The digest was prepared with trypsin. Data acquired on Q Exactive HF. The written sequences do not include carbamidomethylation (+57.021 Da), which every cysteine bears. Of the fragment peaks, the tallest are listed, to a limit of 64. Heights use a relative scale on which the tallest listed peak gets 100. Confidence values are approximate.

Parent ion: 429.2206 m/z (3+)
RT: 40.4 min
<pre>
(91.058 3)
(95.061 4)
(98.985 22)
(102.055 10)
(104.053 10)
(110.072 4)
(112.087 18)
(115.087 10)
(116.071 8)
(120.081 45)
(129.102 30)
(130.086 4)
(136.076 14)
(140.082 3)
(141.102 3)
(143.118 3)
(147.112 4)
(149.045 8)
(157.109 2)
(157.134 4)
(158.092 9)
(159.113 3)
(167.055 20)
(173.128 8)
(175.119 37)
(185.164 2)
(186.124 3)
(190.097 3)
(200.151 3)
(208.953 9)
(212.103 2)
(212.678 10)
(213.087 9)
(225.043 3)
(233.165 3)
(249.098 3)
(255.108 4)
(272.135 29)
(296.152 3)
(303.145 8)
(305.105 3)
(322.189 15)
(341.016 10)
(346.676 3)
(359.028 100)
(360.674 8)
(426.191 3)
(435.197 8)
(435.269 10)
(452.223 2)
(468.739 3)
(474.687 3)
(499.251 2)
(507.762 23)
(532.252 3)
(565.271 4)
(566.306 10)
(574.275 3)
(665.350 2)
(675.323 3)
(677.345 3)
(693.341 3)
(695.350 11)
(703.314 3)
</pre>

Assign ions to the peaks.
102.055	immonium E
104.053	immonium M
112.087	immonium R-NH3
120.081	immonium F
136.076	immonium Y
157.109	y1-H2O
158.092	y1-NH3
175.119	y1
255.108	b2-NH3
272.135	b2
296.152	b4 2+
322.189	y2
360.674	b5 2+
426.191	b6 2+
435.197	b3
435.269	y3
499.251	y7-NH3 2+
507.762	y7 2+
565.271	y8 2+
566.306	y4
574.275	b4-NH3
677.345	y5-H2O
695.350	y5
703.314	b5-NH3

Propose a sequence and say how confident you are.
{"RDYREMLFR": "very high"}

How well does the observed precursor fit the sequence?
Referenced to the computed m/z of 429.2205, the error is +0.2 ppm.

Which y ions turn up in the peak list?
y1, y2, y3, y4, y5, y7 and y8.